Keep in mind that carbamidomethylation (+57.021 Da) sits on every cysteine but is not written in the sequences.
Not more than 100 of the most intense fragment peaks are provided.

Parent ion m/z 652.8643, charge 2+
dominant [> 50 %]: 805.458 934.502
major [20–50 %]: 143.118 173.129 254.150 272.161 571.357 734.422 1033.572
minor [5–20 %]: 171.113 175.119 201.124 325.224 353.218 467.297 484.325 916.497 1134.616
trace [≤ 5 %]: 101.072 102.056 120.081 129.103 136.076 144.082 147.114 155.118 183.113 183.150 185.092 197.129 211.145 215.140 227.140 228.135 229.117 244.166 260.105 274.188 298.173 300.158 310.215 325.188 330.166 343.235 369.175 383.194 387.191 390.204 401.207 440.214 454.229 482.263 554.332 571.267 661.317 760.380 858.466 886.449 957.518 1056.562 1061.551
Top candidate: GITVEAYSPLVR
Conf.: 99%
Alternatives: nothing close
PTMs: none; Theoretical neutral mass: 1303.7136 Da; Precursor mass error: +0.3 ppm; Cleavages seen: 9 of 11; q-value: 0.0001; Precursor neutral mass: 1303.714 Da; Stretches of unproven order: G1-I2, P9-L10
Peak identities: [(102.056, "imm E"), (136.076, "imm Y"), (143.118, "a2"), (171.113, "b2"), (173.129, "TV-CO internal"), (175.119, "y1"), (183.113, "TV-H2O internal"), (183.150, "PL-CO internal"), (185.092, "SP internal"), (197.129, "IT-H2O internal"), (201.124, "TV internal"), (211.145, "PL internal"), (215.140, "IT internal"), (229.117, "VE internal"), (244.166, "a3"), (254.150, "b3-H2O"), (272.161, "b3"), (274.188, "y2"), (300.158, "VEA internal"), (310.215, "PLV internal"), (330.166, "TVE internal"), (353.218, "b4-H2O"), (401.207, "TVEA internal"), (467.297, "y4-NH3"), (482.263, "b5-H2O"), (484.325, "y4"), (554.332, "y5-NH3"), (571.357, "y5"), (734.422, "y6"), (805.458, "y7"), (916.497, "y8-H2O"), (934.502, "y8"), (1033.572, "y9"), (1134.616, "y10")]

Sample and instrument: Sample source (organism): Verticillium dahliae JR2. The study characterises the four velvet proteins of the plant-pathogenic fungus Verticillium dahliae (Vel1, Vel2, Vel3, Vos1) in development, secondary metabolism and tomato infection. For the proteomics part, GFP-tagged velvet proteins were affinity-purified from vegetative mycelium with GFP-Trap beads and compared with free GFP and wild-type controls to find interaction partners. The sample: strain: JR2; material: mycelium; medium: potato dextrose medium; time: 72 h growth; extract: GFP-Trap affinity pull-down. Peptides were produced with trypsin as the protease. Acquired on Q Exactive HF. Note that fragments of known charge are reported as if singly charged.